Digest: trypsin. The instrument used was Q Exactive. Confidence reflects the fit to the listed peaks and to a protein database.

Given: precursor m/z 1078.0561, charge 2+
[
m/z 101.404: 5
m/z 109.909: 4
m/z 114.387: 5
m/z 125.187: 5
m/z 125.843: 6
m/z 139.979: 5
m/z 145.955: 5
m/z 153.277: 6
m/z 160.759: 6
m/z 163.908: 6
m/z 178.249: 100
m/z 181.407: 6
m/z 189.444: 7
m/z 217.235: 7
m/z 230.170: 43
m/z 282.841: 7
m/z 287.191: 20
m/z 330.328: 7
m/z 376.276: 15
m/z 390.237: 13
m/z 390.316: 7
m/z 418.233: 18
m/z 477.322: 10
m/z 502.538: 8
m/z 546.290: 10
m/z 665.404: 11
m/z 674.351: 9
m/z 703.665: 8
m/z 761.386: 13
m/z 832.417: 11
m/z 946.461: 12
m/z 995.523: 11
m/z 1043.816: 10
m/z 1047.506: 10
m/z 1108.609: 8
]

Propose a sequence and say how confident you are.
[+229.1629]-GMQGASANTLNSETSTK[+229.1629] [firm]

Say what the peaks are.
376.276: y1
477.322: y2
665.404: y4
995.523: y7
1108.609: y8
287.191: b1
418.233: b2
546.290: b3
674.351: b5
761.386: b6
832.417: b7
946.461: b8
1047.506: b9
390.237: a2
230.170: whole tag

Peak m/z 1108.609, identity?
m/z 1108.609: y8, the last 8 residues (LNSETSTK), charge 1+.